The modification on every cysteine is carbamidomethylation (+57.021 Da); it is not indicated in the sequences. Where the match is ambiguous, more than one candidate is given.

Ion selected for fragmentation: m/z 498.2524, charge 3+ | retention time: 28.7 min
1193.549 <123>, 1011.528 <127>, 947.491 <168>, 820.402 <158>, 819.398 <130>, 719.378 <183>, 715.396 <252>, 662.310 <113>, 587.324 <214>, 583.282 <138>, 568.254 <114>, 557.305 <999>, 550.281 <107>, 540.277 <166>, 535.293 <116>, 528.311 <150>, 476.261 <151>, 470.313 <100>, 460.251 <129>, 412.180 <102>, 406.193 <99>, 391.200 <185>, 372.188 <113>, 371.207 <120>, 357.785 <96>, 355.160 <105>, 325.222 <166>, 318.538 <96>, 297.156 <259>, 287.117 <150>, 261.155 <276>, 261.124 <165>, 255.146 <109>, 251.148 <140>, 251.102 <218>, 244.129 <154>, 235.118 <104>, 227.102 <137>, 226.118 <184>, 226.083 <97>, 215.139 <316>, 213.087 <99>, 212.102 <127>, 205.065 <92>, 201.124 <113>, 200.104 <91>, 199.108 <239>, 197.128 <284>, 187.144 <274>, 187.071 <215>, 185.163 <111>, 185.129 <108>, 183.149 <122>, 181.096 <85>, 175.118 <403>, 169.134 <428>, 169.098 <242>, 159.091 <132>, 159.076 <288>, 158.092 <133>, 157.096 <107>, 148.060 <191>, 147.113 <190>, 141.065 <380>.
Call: ADYPVKFDPAQNK (99%)
Molecular formula: C68H101N17O21; Mass error: -0.3 ppm; Intensity explained: 31%; Backbone bonds with an ion: 7 of 12; Neutral mass: 1491.735 Da; Order not shown by the fragments: A1-D2, Y3-V5, F7-D8, A10-Q11
Peaks accounted for: 557.305 [y5], 159.076 [a2], 261.155 [y2], 297.156 [internal PAQ], 187.071 [b2], 147.113 [y1], 391.200 [internal KFD], 947.491 [y8], 325.222 [internal PVK], 540.277 [y5-NH3], 244.129 [y2-NH3], 819.398 [y7], 460.251 [y4], 372.188 [y3-NH3], 412.180 [internal DPAQ]

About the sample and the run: Sampled organism(s): Madurella mycetomatis. Sample details: strain: MM55; material: mycelia; treatment: iron limitation; time: 7 days; medium: iron-deplete yeast nitrogen base with glucose and glutamine, pH 6.5; extract: SDS lysate, FASP tryptic digest. Cleavage enzyme: trypsin. Measured on Q Exactive (HCD).